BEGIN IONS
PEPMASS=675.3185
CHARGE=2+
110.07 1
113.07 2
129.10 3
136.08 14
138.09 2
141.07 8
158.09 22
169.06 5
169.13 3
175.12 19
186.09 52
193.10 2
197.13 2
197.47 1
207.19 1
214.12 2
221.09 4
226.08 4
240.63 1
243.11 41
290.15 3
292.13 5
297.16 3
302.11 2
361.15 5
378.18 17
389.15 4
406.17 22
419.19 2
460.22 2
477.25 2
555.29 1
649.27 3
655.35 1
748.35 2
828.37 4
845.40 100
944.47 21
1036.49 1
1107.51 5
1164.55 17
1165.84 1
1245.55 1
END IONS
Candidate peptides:
* NAGYVPVTEEDR (prob. 99%)
Modifications: none; Molecular formula: C57H88N16O22; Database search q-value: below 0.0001; Order not fixed by the main ion series: N1-A2, T8-E9
Annotated peaks: 136.08: imm Y, 158.09: a_2, 169.06: b_2-NH3, 169.13: internal VP-CO, 175.12: y_1, 186.09: b_2, 193.10: internal GY-CO, 197.13: internal VP, 221.09: internal GY, 226.08: b_3-NH3, 243.11: b_3, 290.15: y_2, 292.13: internal AGY, 378.18: a_4, 389.15: b_4-NH3, 406.17: b_4, 419.19: y_3, 649.27: y_5, 748.35: y_6, 828.37: y_7-NH3, 845.40: y_7, 944.47: y_8, 1164.55: y_10

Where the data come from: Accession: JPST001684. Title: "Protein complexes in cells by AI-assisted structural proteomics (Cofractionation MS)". The sample was taken from Bacillus subtilis subsp. subtilis str. 168. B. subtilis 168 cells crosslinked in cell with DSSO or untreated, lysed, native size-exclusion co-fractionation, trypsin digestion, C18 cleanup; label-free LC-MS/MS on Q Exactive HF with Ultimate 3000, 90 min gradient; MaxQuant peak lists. Sample conditions: strain: 168. Digestion enzyme: trypsin.